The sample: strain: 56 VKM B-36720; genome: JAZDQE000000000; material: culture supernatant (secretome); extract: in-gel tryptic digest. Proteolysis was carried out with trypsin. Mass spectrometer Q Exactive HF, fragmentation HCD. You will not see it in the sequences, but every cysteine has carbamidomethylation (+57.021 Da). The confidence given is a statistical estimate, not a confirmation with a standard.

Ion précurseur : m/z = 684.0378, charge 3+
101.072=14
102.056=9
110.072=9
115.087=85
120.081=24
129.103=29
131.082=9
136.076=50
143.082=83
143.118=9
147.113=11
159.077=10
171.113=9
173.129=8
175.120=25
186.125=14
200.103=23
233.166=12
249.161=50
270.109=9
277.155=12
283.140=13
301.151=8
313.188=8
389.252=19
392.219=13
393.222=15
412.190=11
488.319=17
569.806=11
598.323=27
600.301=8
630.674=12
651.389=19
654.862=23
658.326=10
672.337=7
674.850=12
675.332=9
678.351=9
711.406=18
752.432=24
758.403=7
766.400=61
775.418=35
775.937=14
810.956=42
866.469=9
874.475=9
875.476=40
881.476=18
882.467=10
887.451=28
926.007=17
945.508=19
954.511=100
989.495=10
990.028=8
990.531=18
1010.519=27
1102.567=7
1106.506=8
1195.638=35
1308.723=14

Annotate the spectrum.
101.072: Q immonium | 102.056: E immonium | 115.087: a(2) | 131.082: GT-CO internal | 136.076: Y immonium | 143.082: b(2) | 143.118: LG-CO internal | 159.077: GT internal | 171.113: LG internal | 175.120: y(1) | 186.125: y(3)-H2O++ | 200.103: b(3) | 283.140: b(4)-H2O | 301.151: b(4) | 313.188: AQL internal | 389.252: y(3) | 488.319: y(4) | 569.806: y(9)++ | 598.323: y(10)++ | 651.389: y(5) | 654.862: y(11)++ | 678.351: parent-NH3+++ | 711.406: y(12)++ | 752.432: y(6) | 810.956: y(14)++ | 866.469: y(15)-H2O++ | 875.476: y(15)++ | 881.476: y(7) | 926.007: y(16)++ | 945.508: y(17)-H2O++ | 954.511: y(17)++ | 990.028: y(18)++ | 990.531: y(18)++ iso1 | 1010.519: y(8) | 1195.638: y(10) | 1308.723: y(11)

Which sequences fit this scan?
#1 AAGTEAQLLGKEETYVTIR, 99%

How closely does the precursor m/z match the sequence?
A theoretical m/z of 684.0320 puts the error at +8.4 ppm.

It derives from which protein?
Large ribosomal subunit protein uL2 (rplB, A0ABT6T984, Cohnella hashimotonis), residues 157 to 175.

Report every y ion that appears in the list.
y1, y3, y4, y5, y6, y7, y8, y9, y10, y11, y12, y14, y15, y16, y17 and y18.